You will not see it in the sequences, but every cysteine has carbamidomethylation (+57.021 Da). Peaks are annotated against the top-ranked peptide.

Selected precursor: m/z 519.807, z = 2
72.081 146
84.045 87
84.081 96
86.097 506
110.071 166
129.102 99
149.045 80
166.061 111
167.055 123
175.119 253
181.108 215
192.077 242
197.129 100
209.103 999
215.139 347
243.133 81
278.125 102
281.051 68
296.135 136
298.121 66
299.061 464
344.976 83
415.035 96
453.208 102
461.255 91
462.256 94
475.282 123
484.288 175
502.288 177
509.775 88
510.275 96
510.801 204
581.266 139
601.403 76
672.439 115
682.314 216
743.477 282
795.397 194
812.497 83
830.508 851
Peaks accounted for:
* 175.119 = y1
* 601.403 = y5
* 672.439 = y6
* 743.477 = y7
* 830.508 = y8
* 484.288 = y9^2
* 209.103 = b2
* 296.135 = b3
* 812.497 = y8-H2O
* 475.282 = y9-H2O^2
* 278.125 = b3-H2O
* 181.108 = a2
* 510.801 = parent-H2O^2
* 86.097 = L/I immonium
* 110.071 = H immonium
Rank 1: AHSAASIILR
ID confidence: near certain
PTMs: none
Elemental formula: C45H79N15O13
Share of listed intensity explained: 55%
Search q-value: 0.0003
Order taken from the database: S6-L9
Probably mixed in: EILTQYDR [z=2] - b2 243.133, y3 453.208, y4 581.266, y5 682.314, y6 795.397

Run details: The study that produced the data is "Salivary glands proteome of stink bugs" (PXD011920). Sample details: material: salivary glands (mature females); extract: soluble protein, trypsin digest. Protease: trypsin. Instrument: Q Exactive Plus.